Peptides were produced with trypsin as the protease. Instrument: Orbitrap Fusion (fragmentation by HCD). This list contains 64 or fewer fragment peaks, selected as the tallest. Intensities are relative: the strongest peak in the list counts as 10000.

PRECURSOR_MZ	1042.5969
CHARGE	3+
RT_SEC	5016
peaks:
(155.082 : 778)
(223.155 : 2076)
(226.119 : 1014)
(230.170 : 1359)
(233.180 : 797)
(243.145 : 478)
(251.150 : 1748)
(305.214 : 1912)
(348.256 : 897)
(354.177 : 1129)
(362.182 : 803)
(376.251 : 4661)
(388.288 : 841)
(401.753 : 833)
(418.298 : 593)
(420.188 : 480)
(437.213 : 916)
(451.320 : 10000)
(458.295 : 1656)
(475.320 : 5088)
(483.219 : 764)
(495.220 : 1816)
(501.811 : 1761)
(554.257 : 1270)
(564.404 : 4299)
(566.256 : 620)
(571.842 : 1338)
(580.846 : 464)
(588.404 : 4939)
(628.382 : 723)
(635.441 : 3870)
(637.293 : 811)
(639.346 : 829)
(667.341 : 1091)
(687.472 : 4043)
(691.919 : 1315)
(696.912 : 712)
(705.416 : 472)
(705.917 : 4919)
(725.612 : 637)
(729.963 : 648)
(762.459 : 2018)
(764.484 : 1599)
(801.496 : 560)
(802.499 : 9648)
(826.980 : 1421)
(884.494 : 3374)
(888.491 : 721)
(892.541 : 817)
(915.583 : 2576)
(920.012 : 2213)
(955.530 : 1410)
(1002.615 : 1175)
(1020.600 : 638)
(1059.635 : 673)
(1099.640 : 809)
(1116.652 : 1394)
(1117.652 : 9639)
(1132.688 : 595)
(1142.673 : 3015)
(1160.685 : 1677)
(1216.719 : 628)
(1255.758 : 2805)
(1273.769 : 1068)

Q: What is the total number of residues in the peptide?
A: Number of residues: 25.

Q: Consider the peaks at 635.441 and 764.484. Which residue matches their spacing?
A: The spacing comes out at 129.043. That corresponds to glutamate (E), residue mass 129.043.

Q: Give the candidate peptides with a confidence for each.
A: [TMTpro]-AVLVDLSGTLHIEDAAVPGAQEALK[TMTpro]
Certainty: near certain

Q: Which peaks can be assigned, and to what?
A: y1 (451.320) | y2 (564.404) | y3 (635.441) | y4 (764.484) | y5 (892.541) | y7 (1020.600) | y8 (1117.652) | y9 (1216.719) | b1 (376.251) | b2 (475.320) | b3 (588.404) | b4 (687.472) | b5 (802.499) | b6 (915.583) | b7 (1002.615) | b8 (1059.635) | b9 (1160.685) | b10 (1273.769) | b11^2 (705.917) | b12^2 (762.459) | b13^2 (826.980) | b14^2 (884.494) | b15^2 (920.012) | b16^2 (955.530) | y8-H2O (1099.640) | b9-H2O (1142.673) | b10-H2O (1255.758) | b11-H2O^2 (696.912) | a1 (348.256) | a9 (1132.688) | PG internal (155.082) | LH-CO internal (223.155) | PGA internal (226.119) | LH internal (251.150) | PGAQ internal (354.177) | PGAQE internal (483.219) | HIED internal (495.220) | PGAQEA internal (554.257) | intact tag (305.214)